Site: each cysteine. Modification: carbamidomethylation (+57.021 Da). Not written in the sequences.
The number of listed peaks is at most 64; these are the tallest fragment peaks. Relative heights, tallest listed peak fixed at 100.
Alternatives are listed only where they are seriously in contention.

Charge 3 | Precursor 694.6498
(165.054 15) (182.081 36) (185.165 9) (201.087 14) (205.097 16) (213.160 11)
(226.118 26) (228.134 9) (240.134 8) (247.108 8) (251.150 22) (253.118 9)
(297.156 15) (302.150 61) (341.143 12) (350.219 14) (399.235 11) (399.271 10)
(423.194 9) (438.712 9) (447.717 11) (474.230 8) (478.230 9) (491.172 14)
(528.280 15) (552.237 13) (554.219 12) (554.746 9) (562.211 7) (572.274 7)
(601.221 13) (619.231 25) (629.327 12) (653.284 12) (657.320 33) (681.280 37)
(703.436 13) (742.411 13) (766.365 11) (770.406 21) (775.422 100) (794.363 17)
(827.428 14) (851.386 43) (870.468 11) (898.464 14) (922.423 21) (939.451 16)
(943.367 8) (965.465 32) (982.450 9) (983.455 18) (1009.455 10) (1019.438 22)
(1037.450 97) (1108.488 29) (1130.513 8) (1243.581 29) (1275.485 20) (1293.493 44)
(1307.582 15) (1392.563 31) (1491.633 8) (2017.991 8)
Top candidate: QGHHGDAGAEM[+15.9949]ADVVLPGAAY (prob. 0.90)
Modifications: oxidation on M11
Theoretical neutral mass: 2080.9273 Da
Precursor error: +0.2 ppm
Share of listed intensity explained: 18%
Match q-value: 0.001
Order not shown by the fragments: Q1-M11, A12-D13, G18-A19
Interpreted peaks: 182.081: y1, 253.118: y2, 478.230: y5, 554.219: b11++, 1293.493: b13, 1392.563: b14, 1491.633: b15, 851.386: b17++, 943.367: b10-NH3, 1275.485: b13-H2O

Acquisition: Sample from Caenorhabditis elegans. Sample details: strain: syp-4::ha(ie29); gfp::cosa-1(meIs8); genotype: HA-tagged SYP-4, GFP-tagged COSA-1; material: meiotic nuclei from germline; time: young adult (48 hours after L1); medium: peptone-enriched nematode growth medium with E. coli OP50; treatment: bait: anti-HA antibody (SYP-4::HA); extract: anti-HA immunoprecipitation, in-gel digestion. The protease used was chymotrypsin.